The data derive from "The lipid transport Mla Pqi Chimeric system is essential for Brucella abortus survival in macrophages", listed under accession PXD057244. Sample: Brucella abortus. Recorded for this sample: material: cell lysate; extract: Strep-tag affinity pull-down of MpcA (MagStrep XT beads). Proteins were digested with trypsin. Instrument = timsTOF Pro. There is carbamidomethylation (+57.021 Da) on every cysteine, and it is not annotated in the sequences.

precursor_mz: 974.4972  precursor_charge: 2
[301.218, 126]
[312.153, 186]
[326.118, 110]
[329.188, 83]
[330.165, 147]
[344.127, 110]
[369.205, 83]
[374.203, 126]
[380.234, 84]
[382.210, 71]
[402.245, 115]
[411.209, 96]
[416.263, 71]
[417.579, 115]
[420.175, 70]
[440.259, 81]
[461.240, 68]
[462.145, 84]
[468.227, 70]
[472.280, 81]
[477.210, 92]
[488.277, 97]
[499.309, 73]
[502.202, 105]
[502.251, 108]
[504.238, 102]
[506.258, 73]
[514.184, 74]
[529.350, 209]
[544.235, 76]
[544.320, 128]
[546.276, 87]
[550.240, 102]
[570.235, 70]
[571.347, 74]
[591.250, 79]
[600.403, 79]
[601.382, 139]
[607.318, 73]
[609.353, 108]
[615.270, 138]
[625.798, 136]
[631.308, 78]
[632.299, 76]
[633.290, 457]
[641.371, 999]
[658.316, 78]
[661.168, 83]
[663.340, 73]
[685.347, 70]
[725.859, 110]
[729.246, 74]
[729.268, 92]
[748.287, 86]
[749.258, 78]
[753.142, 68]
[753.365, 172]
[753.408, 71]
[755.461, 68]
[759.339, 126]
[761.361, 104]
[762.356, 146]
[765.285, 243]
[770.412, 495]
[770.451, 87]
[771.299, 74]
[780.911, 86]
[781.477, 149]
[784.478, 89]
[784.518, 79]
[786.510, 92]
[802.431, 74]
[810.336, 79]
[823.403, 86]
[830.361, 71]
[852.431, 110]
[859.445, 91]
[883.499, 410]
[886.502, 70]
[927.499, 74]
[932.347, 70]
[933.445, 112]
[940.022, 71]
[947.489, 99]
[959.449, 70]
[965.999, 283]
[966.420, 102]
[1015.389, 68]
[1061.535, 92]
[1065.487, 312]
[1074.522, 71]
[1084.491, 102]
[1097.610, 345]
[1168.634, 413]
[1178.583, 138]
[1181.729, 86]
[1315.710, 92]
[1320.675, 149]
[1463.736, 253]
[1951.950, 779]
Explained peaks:
m/z 416.263: y3 +QIR
m/z 544.320: y4 +Q
m/z 641.371: y5 +P
m/z 770.412: y6 +E
m/z 883.499: y7 +L
m/z 1097.610: y9 +DV
m/z 1168.634: y10 +A
m/z 1315.710: y11 +F
m/z 330.165: b3 +LSE
m/z 633.290: b6 +MTA
m/z 966.420: b9 +FAD
m/z 1065.487: b10 +V
m/z 1178.583: b11 +L
m/z 685.347: y12-NH3++
m/z 312.153: b3-H2O
m/z 544.235: b5-H2O
m/z 615.270: b6-H2O
m/z 762.356: b7-H2O
m/z 965.999: parent-NH3++
Proposed sequence: LSEMTAFADVLEPQQIR
Probability correct: 99%
Monoisotopic mass: 1946.9772 Da; Error: +1.4 ppm; Share of listed intensity explained: 37%; Bonds covered: 10 of 16; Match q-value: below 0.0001; From protein: Cbb3-type cytochrome c oxidase subunit (ccoP, Q57F00); Precursor neutral mass: 1946.980 Da